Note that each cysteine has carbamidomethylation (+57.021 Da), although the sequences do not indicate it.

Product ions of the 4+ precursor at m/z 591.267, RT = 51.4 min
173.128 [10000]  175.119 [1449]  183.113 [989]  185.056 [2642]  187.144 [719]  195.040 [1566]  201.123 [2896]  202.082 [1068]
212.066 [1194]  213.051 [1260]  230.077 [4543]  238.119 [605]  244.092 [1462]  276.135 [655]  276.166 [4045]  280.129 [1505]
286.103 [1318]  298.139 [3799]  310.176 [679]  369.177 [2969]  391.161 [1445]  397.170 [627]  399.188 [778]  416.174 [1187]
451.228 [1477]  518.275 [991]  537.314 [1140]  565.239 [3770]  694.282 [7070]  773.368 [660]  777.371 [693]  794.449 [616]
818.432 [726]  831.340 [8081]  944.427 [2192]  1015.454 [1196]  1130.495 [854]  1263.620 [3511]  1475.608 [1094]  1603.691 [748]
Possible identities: {"DNLDSTLKDTEDALHECETR": 0.99}
Mods: only the fixed ones; Elemental formula: C94H152N28O41S; Intensity explained: 49%; Bonds covered: 11 of 19; Species: Schistosoma mansoni
Peak annotations:
* 175.119 = y1
* 202.082 = a2
* 212.066 = b2-H2O
* 213.051 = b2-NH3
* 230.077 = b2
* 276.166 = y2
* 416.174 = y6^2
* 451.228 = internal ALHE
* 565.239 = y4
* 694.282 = y5
* 831.340 = y6
* 944.427 = y7
* 1015.454 = y8
* 1130.495 = y9
* 1475.608 = y12
* 1603.691 = y13

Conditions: The specimen is from Schistosoma mansoni. Sample details: material: esophageal fragment; time: adult, 45 days after mouse infection. The peptides result from digestion with trypsin.